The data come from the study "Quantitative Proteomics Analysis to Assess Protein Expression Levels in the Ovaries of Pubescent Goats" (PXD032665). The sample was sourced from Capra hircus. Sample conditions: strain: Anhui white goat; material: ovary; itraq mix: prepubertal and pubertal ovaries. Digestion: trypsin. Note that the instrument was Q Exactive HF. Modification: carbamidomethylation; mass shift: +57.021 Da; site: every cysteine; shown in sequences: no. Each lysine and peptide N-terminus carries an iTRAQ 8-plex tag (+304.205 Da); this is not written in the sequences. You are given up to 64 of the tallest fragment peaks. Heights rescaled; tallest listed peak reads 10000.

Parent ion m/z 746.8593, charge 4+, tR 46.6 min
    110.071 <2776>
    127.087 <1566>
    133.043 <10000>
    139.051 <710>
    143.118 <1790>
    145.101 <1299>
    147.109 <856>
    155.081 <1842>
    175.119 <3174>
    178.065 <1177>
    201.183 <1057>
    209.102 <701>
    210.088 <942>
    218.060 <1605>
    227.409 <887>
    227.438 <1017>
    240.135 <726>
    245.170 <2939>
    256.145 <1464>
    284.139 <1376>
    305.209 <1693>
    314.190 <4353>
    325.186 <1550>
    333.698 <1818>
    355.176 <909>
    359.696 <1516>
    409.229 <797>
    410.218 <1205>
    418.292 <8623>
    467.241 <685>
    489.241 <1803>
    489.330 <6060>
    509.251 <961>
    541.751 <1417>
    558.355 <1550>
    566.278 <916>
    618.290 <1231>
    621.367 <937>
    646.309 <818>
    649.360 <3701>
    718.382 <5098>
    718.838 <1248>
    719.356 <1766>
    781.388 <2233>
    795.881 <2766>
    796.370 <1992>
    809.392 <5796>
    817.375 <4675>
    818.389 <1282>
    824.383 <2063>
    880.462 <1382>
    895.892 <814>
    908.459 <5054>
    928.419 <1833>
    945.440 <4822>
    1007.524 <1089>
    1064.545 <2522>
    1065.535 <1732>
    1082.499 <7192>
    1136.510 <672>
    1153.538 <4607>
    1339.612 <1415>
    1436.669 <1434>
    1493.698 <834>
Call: LACCVVGLCGPGPWAHQAQENAER
Confidence: 0.99
Runners-up: none
Elemental formula: C119[13C]7H198N39[15N]O38S3
Calculated monoisotopic mass: 2983.4158 Da
Mass error: -2.6 ppm
Intensity explained: 70%
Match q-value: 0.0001
Residues the ladder does not order: L8-C9, A18-Q19, N21-E23
Matched peaks:
    110.071 <2776> <immonium H>
    127.087 <1566> <GP-CO internal>
    133.043 <10000> <immonium C(cam)>
    139.051 <710> <?>
    143.118 <1790> <?>
    145.101 <1299> <?>
    147.109 <856> <?>
    155.081 <1842> <GP internal>
    175.119 <3174> <y1>
    178.065 <1177> <?>
    201.183 <1057> <?>
    209.102 <701> <AH internal>
    210.088 <942> <?>
    218.060 <1605> <CG internal>
    227.409 <887> <?>
    227.438 <1017> <?>
    240.135 <726> <?>
    245.170 <2939> <?>
    256.145 <1464> <PW-CO internal>
    284.139 <1376> <PW internal>
    305.209 <1693> <?>
    314.190 <4353> <?>
    325.186 <1550> <?>
    333.698 <1818> <?>
    355.176 <909> <PWA internal>
    359.696 <1516> <?>
    409.229 <797> <?>
    410.218 <1205> <?>
    418.292 <8623> <b1>
    467.241 <685> <?>
    489.241 <1803> <y4>
    489.330 <6060> <b2>
    509.251 <961> <PGPWA internal>
    541.751 <1417> <y9^2+>
    558.355 <1550> <?>
    566.278 <916> <?>
    618.290 <1231> <y5>
    621.367 <937> <a3>
    646.309 <818> <PGPWAH internal>
    649.360 <3701> <b3>
    718.382 <5098> <?>
    718.838 <1248> <y12^2+>
    719.356 <1766> <?>
    781.388 <2233> <?>
    795.881 <2766> <y14^2+>
    796.370 <1992> <?>
    809.392 <5796> <b4>
    817.375 <4675> <y7>
    818.389 <1282> <?>
    824.383 <2063> <y15^2+>
    880.462 <1382> <a5>
    895.892 <814> <y16-NH3^2+>
    908.459 <5054> <b5>
    928.419 <1833> <y8-NH3>
    945.440 <4822> <y8>
    1007.524 <1089> <b6>
    1064.545 <2522> <b7>
    1065.535 <1732> <?>
    1082.499 <7192> <y9>
    1136.510 <672> <y10-NH3>
    1153.538 <4607> <y10>
    1339.612 <1415> <y11>
    1436.669 <1434> <y12>
    1493.698 <834> <y13>